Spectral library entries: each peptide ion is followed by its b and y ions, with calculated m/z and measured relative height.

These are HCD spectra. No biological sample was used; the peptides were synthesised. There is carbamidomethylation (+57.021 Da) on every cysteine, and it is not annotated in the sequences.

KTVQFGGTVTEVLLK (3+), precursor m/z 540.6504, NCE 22
147.113 7 y1
229.142 1 b4++
230.150 1 b2
260.197 7 y2
302.676 1 b5++
329.218 2 b3
331.187 7 b6++
351.723 19 y6++
359.698 2 b7++
373.281 4 y3
401.258 13 y7++
410.222 13 b8++
451.781 4 y8++
457.277 10 b4
459.756 4 b9++
472.349 10 y4
480.292 1 y9++
510.280 8 b10++
574.801 2 b11++
582.337 4 y11++
601.392 20 y5
604.345 5 b5
624.335 3 b12++
646.366 1 y12++
661.367 6 b6
680.877 2 b13++
702.440 100 y6
718.388 11 b7
737.419 5 b14++
801.508 13 y7
819.436 32 b8
902.556 3 y8
918.504 9 b9
959.577 4 y9
1016.599 2 y10

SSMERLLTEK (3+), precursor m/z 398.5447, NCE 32
147.113 100 y1
175.071 32 b2
276.155 21 y2
296.131 3 b5++
377.203 31 y3
380.240 8 y6++
444.761 39 y7++
490.287 11 y4
510.281 71 y8++
553.797 56 y9++
591.255 7 b5
603.371 7 y5
704.340 3 b6
759.472 5 y6
888.515 10 y7

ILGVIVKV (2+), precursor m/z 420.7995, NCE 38
118.086 2 y1
227.175 25 b2
229.670 1 y4++
246.181 100 y2
284.197 17 b3
345.250 32 y3
383.265 21 b4
458.334 10 y4
496.349 1 b5
557.402 2 y5
614.424 12 y6
727.508 4 y7